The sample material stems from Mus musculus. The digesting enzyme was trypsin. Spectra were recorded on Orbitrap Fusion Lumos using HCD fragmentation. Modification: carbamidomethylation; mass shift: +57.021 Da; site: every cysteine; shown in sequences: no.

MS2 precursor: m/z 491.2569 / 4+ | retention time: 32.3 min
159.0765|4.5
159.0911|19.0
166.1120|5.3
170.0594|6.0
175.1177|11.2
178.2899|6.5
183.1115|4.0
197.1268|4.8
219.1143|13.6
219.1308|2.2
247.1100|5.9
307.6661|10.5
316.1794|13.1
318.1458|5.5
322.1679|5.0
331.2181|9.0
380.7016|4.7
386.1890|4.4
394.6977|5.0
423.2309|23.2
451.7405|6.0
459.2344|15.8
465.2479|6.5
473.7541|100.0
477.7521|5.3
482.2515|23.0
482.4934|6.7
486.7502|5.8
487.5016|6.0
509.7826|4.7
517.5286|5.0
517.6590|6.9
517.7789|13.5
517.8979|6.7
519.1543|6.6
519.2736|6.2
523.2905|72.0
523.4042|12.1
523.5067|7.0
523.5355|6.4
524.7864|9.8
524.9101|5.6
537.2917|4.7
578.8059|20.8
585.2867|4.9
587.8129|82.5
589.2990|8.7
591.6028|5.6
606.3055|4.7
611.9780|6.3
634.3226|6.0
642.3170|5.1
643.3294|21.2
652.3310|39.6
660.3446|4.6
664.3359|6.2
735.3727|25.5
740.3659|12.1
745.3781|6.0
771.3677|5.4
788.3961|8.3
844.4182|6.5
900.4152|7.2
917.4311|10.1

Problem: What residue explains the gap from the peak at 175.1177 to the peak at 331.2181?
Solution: Delta = 156.1004; match: arginine (R) (residue mass 156.1011).

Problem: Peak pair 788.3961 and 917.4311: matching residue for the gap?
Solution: A difference of 129.0350 is observed; it matches glutamate (E), residue mass 129.0426.

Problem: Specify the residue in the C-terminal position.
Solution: Arginine, i.e. R.

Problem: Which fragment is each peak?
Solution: {"175.1177": "y1", "331.2181": "y2", "166.1120": "y2++", "423.2309": "y7++", "473.7541": "y8++", "316.1794": "y8+++", "523.2905": "y9++", "587.8129": "y10++", "652.3310": "y11++", "745.3781": "y12++", "611.9780": "y15+++", "788.3961": "b6", "394.6977": "b6++", "917.4311": "b7", "465.2479": "y8-NH3++", "578.8059": "y10-H2O++", "643.3294": "y11-H2O++", "844.4182": "y14-H2O++", "642.3170": "b5-NH3", "771.3677": "b6-NH3", "386.1890": "b6-NH3++", "900.4152": "b7-NH3", "486.7502": "p-H2O++++", "159.0911": "W immonium"}

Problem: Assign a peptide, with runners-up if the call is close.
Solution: KKSEWEEVTNTAVERR (99%)

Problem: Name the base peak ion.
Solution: m/z 473.7541 is assigned as y8++, that is, the last 8 residues (TNTAVERR), charge 2+.

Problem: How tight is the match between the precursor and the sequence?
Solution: Calculated m/z: 491.2564; error: +0.9 ppm.

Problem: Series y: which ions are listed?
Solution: y1, y2, y7, y8, y9, y10, y11, y12 and y15.

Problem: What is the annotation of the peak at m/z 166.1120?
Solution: The peak at m/z 166.1120 is y2++: the last 2 residues (RR), charge 2+.